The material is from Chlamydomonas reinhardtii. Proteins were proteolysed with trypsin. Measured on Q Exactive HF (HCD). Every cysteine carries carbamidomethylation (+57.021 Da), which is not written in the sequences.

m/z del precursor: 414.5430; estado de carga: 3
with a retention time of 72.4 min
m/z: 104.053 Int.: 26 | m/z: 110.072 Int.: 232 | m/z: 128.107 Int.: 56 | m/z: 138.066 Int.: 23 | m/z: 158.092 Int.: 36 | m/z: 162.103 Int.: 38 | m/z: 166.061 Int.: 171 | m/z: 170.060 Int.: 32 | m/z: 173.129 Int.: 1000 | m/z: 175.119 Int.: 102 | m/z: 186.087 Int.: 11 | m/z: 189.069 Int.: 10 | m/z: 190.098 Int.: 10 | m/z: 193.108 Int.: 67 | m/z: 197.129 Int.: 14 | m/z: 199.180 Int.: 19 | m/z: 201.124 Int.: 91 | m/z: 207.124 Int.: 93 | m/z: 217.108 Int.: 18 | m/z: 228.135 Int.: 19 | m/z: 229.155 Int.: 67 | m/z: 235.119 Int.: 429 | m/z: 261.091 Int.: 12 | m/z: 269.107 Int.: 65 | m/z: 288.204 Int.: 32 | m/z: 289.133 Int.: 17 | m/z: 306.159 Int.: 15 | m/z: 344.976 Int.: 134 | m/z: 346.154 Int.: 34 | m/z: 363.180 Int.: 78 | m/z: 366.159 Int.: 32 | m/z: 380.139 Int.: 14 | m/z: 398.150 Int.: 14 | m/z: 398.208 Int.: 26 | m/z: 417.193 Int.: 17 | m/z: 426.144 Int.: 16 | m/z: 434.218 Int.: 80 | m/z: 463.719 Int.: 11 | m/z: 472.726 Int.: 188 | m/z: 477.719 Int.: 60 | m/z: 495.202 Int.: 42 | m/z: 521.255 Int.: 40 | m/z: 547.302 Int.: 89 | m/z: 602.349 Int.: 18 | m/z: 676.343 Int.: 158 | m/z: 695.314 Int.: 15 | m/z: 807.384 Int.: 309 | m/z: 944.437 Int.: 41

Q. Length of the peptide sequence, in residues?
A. 11 amino acid residues.

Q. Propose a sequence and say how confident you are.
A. SLPHMELAGMR [99%]

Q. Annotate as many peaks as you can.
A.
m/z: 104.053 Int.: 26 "immonium M" | m/z: 110.072 Int.: 232 "immonium H" | m/z: 128.107 Int.: 56 "none" | m/z: 138.066 Int.: 23 "none" | m/z: 158.092 Int.: 36 "y1-NH3" | m/z: 162.103 Int.: 38 "none" | m/z: 166.061 Int.: 171 "none" | m/z: 170.060 Int.: 32 "none" | m/z: 173.129 Int.: 1000 "a2" | m/z: 175.119 Int.: 102 "y1" | m/z: 186.087 Int.: 11 "none" | m/z: 189.069 Int.: 10 "internal-GM" | m/z: 190.098 Int.: 10 "none" | m/z: 193.108 Int.: 67 "none" | m/z: 197.129 Int.: 14 "none" | m/z: 199.180 Int.: 19 "none" | m/z: 201.124 Int.: 91 "b2" | m/z: 207.124 Int.: 93 "internal-PH-CO" | m/z: 217.108 Int.: 18 "none" | m/z: 228.135 Int.: 19 "none" | m/z: 229.155 Int.: 67 "none" | m/z: 235.119 Int.: 429 "internal-PH" | m/z: 261.091 Int.: 12 "internal-ME" | m/z: 269.107 Int.: 65 "internal-HM" | m/z: 288.204 Int.: 32 "none" | m/z: 289.133 Int.: 17 "y2-NH3" | m/z: 306.159 Int.: 15 "y2" | m/z: 344.976 Int.: 134 "none" | m/z: 346.154 Int.: 34 "y3-NH3" | m/z: 363.180 Int.: 78 "y3" | m/z: 366.159 Int.: 32 "internal-PHM" | m/z: 380.139 Int.: 14 "internal-HME-H2O" | m/z: 398.150 Int.: 14 "internal-HME" | m/z: 398.208 Int.: 26 "none" | m/z: 417.193 Int.: 17 "y4-NH3" | m/z: 426.144 Int.: 16 "none" | m/z: 434.218 Int.: 80 "y4" | m/z: 463.719 Int.: 11 "y8-H2O^2+" | m/z: 472.726 Int.: 188 "y8^2+" | m/z: 477.719 Int.: 60 "none" | m/z: 495.202 Int.: 42 "internal-PHME" | m/z: 521.255 Int.: 40 "y9^2+" | m/z: 547.302 Int.: 89 "y5" | m/z: 602.349 Int.: 18 "none" | m/z: 676.343 Int.: 158 "y6" | m/z: 695.314 Int.: 15 "b6" | m/z: 807.384 Int.: 309 "y7" | m/z: 944.437 Int.: 41 "y8"

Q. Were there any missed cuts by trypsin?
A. No, none.

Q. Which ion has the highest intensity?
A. m/z 173.129 is identified as a2, representing the first 2 residues (SL), charge 1+, minus CO.